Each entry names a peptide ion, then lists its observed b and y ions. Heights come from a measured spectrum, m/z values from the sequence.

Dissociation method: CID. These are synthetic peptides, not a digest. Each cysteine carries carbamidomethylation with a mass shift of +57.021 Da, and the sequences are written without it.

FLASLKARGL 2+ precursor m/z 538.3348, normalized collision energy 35
261.160 0.31 [b(2)], 329.224 0.07 [y(6)^2], 332.197 0.08 [b(3)], 345.224 0.07 [y(3)], 372.740 0.21 [y(7)^2]
408.259 1.00 [y(8)^2], 416.262 0.40 [y(4)], 419.229 0.08 [b(4)], 444.277 0.30 [b(8)^2], 464.801 0.37 [y(9)^2]
472.787 0.13 [b(9)^2], 544.357 0.48 [y(5)], 657.441 0.29 [y(6)], 660.408 0.02 [b(6)], 731.445 0.04 [b(7)]
744.473 0.51 [y(7)], 815.510 0.89 [y(8)], 928.594 0.01 [y(9)]

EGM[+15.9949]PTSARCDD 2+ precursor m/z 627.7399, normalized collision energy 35
249.072 0.02 [y(2)], 334.107 0.13 [b(3)], 409.102 0.07 [y(3)], 461.190 0.27 [y(8)^2], 503.708 0.03 [b(9)^2]
532.207 0.04 [b(5)], 534.708 0.17 [y(9)^2], 561.221 0.08 [b(10)^2], 563.219 0.02 [y(10)^2], 565.203 0.32 [y(4)]
619.239 0.06 [b(6)], 636.241 0.15 [y(5)], 690.276 0.02 [b(7)], 723.273 0.42 [y(6)], 824.320 0.03 [y(7)]
846.377 0.03 [b(8)], 921.373 1.00 [y(8)]

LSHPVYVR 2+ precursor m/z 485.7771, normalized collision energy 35
175.119 0.05 [y(1)], 201.123 0.03 [b(2)], 274.187 0.02 [y(2)], 317.190 0.06 [y(5)^2], 338.182 0.31 [b(3)]
385.719 0.97 [y(6)^2], 429.235 0.13 [y(7)^2], 435.235 0.03 [b(4)], 437.251 0.04 [y(3)], 534.303 0.01 [b(5)]
536.319 0.03 [y(4)], 633.372 1.00 [y(5)], 770.431 0.04 [y(6)], 796.435 0.03 [b(7)]

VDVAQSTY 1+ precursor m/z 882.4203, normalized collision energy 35
283.129 0.02 [y(2)], 314.171 0.09 [b(3)], 370.161 0.07 [y(3)], 385.208 0.21 [b(4)], 498.219 0.27 [y(4)]
513.267 0.85 [b(5)], 569.257 0.22 [y(5)], 600.299 0.37 [b(6)], 668.325 0.14 [y(6)], 701.346 1.00 [b(7)]

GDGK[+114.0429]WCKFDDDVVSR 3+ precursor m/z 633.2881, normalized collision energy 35
230.077 0.01 [b(3)], 230.648 0.03 [y(4)^2], 262.151 0.09 [y(2)], 329.651 0.03 [b(5)^2], 345.674 0.03 [y(6)^2]
361.219 0.44 [y(3)], 403.188 0.03 [y(7)^2], 409.666 0.01 [b(6)^2], 460.288 0.28 [y(4)], 472.215 0.22 [b(4)]
473.714 0.08 [b(7)^2], 476.722 0.16 [y(8)^2], 540.770 0.72 [y(9)^2], 547.248 0.23 [b(8)^2], 575.315 0.38 [y(5)]
604.761 0.71 [b(9)^2], 620.785 0.85 [y(10)^2], 658.294 0.09 [b(5)], 662.275 0.18 [b(10)^2], 690.342 0.52 [y(6)]
713.825 1.00 [y(11)^2], 719.788 0.23 [b(11)^2], 769.322 0.34 [b(12)^2], 805.369 0.48 [y(7)], 818.325 0.29 [b(6)]
834.894 0.08 [y(12)^2], 862.373 0.04 [b(14)^2], 863.404 0.16 [y(13)^2], 920.918 0.01 [y(14)^2], 946.420 0.05 [b(7)]
952.437 0.19 [y(8)], 1080.532 0.04 [y(9)], 1093.488 0.04 [b(8)]

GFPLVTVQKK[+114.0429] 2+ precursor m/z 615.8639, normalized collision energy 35
261.156 0.07 [y(1)], 302.150 0.04 [b(3)], 389.251 0.11 [y(2)], 415.234 0.07 [b(4)], 485.790 0.07 [b(9)^2]
514.302 1.00 [b(5)], 517.309 0.14 [y(3)], 587.353 0.08 [y(9)^2], 714.419 0.06 [b(7)], 717.425 0.38 [y(5)]
816.494 0.16 [y(6)], 842.477 0.03 [b(8)], 929.578 0.02 [y(7)], 970.572 0.05 [b(9)], 1026.631 0.03 [y(8)]

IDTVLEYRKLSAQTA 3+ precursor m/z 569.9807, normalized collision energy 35
191.103 0.02 [y(2)], 229.118 0.10 [b(2)], 330.166 0.02 [b(3)], 429.234 0.02 [b(4)], 519.291 0.13 [y(9)^2]
542.318 0.01 [b(5)], 583.812 0.04 [y(10)^2], 640.354 0.20 [y(11)^2], 671.361 0.01 [b(6)], 689.888 0.14 [y(12)^2]
695.390 0.03 [b(12)^2], 740.412 1.00 [y(13)^2], 759.420 0.14 [b(13)^2], 797.925 0.36 [y(14)^2], 809.944 0.14 [b(14)^2]

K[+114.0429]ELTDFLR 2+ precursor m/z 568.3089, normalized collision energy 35
175.119 0.05 [y(1)], 288.203 0.08 [y(2)], 326.177 0.02 [y(5)^2], 351.177 0.03 [b(5)^2], 372.188 0.27 [b(2)]
435.271 0.34 [y(3)], 447.240 0.01 [y(7)^2], 481.253 0.02 [b(7)^2], 485.272 0.36 [b(3)], 550.298 0.56 [y(4)]
586.320 0.07 [b(4)], 651.346 0.56 [y(5)], 701.346 0.18 [b(5)], 764.430 1.00 [y(6)], 848.415 0.05 [b(6)]
893.473 0.15 [y(7)], 961.499 0.07 [b(7)]

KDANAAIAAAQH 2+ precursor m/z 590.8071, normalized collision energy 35
244.129 0.05 [b(2)], 284.135 0.05 [y(2)], 305.669 0.04 [y(6)^2], 315.166 0.04 [b(3)], 341.188 0.02 [y(7)^2]
355.172 0.15 [y(3)], 376.706 0.05 [y(8)^2], 378.206 0.05 [b(8)^2], 413.725 0.07 [b(9)^2], 426.210 0.24 [y(4)]
429.209 0.04 [b(4)], 433.728 0.04 [y(9)^2], 449.243 0.07 [b(10)^2], 469.246 0.15 [y(10)^2], 497.247 0.51 [y(5)]
500.246 0.13 [b(5)], 513.272 0.33 [b(11)^2], 526.760 0.36 [y(11)^2], 571.283 0.20 [b(6)], 610.331 0.29 [y(6)]
681.368 0.31 [y(7)], 684.367 0.33 [b(7)], 752.405 0.15 [y(8)], 755.405 0.25 [b(8)], 826.442 0.24 [b(9)]
866.448 0.11 [y(9)], 897.479 0.24 [b(10)], 937.485 0.22 [y(10)], 1025.537 1.00 [b(11)], 1052.512 0.64 [y(11)]

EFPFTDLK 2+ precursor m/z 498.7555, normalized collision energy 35
260.197 0.11 [y(2)], 277.118 0.28 [b(2)], 360.700 1.00 [y(6)^2], 375.224 0.17 [y(3)], 434.234 0.04 [y(7)^2]
476.271 0.30 [y(4)], 622.287 0.07 [b(5)], 623.340 0.11 [y(5)], 720.393 0.89 [y(6)], 737.314 0.04 [b(6)]
850.398 0.11 [b(7)]

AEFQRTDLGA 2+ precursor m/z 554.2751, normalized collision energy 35
201.087 0.16 [b(2)], 260.160 0.13 [y(3)], 316.672 0.02 [y(6)^2], 348.155 0.05 [b(3)], 367.185 0.02 [b(6)^2]
375.187 0.05 [y(4)], 424.698 0.06 [b(7)^2], 454.235 0.95 [y(8)^2], 476.235 0.20 [y(5)], 481.241 0.84 [b(8)^2]
509.751 1.00 [b(9)^2], 518.757 0.16 [y(9)^2], 632.336 0.31 [y(6)], 733.363 0.09 [b(6)], 760.395 0.18 [y(7)]
848.390 0.25 [b(7)], 907.463 0.38 [y(8)], 961.474 0.48 [b(8)]

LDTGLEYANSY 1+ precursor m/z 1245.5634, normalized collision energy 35
383.156 0.04 [y(3)], 387.187 0.02 [b(4)], 454.193 0.03 [y(4)], 500.271 0.04 [b(5)], 617.257 0.34 [y(5)]
629.314 0.22 [b(6)], 746.299 0.14 [y(6)], 792.377 0.56 [b(7)], 859.383 0.04 [y(7)], 863.415 0.82 [b(8)]
916.405 0.07 [y(8)], 977.457 0.57 [b(9)], 1017.452 0.19 [y(9)], 1064.490 1.00 [b(10)], 1132.479 0.01 [y(10)]

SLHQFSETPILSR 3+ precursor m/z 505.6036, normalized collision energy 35
175.119 0.02 [y(1)], 201.123 0.02 [b(2)], 262.151 0.06 [y(2)], 293.190 0.69 [y(5)^2], 338.182 0.02 [b(3)]
343.713 0.19 [y(6)^2], 350.674 0.04 [b(6)^2], 375.235 0.23 [y(3)], 408.235 0.02 [y(7)^2], 415.196 0.10 [b(7)^2]
451.751 0.13 [y(8)^2], 466.241 1.00 [b(4)], 488.319 0.17 [y(4)], 514.246 0.03 [b(9)^2], 570.788 0.13 [b(10)^2]
585.372 0.83 [y(5)], 613.309 0.04 [b(5)], 627.330 0.09 [b(11)^2], 657.844 0.08 [y(11)^2], 670.846 0.03 [b(12)^2]
686.420 0.07 [y(6)], 700.341 0.04 [b(6)], 815.462 0.02 [y(7)], 829.384 0.09 [b(7)], 930.432 0.29 [b(8)]